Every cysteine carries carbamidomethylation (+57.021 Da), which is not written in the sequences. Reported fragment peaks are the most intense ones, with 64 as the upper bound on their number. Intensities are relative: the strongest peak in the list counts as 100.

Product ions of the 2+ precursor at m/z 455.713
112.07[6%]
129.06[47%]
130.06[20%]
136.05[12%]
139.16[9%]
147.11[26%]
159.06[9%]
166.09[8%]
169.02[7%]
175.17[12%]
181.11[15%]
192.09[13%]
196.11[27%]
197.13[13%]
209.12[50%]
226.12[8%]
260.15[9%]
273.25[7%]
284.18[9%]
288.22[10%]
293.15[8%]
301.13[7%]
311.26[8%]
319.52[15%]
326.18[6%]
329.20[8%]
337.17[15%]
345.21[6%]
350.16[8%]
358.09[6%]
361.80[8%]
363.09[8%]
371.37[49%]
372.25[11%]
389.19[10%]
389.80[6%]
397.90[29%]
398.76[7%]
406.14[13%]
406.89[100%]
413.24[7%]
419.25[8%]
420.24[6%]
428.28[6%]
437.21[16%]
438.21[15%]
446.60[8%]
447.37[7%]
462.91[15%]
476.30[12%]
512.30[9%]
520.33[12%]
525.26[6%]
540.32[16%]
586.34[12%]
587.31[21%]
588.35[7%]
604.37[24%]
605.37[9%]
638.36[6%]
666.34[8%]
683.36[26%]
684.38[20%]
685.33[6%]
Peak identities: 147.11: y1, 260.15: y2, 209.12: b2, 337.17: b3, 129.06: y1-H2O, 329.20: y3-H3PO4, 476.30: y4-H3PO4, 604.37: y5-H3PO4, 371.37: y6-H3PO4^2, 666.34: b6-H3PO4, 181.11: a2, 406.89: p-H3PO4^2, 605.37: y5-H3PO4 M+1
Proposed sequence: AHQFS[Phospho]IK, almost certain, 99%
Mods: phosphorylation on S5; Calculated monoisotopic mass: 909.4110 Da; Bond coverage: 4 of 6; Protein: Serine/threonine-protein kinase MRCK beta (CDC42BPB, Q9Y5S2); Measured neutral mass: 909.411 Da; Order not fixed by the main ion series: A1-H2, F4-S5

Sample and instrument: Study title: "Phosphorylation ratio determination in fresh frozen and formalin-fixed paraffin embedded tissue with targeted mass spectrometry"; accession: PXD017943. The sample was obtained from Homo sapiens. Sample conditions: material: fresh frozen brain tissue; clinical group: normal brain. MS used: Orbitrap Fusion Lumos. Expect fragment mass errors of up to 0.5 m/z.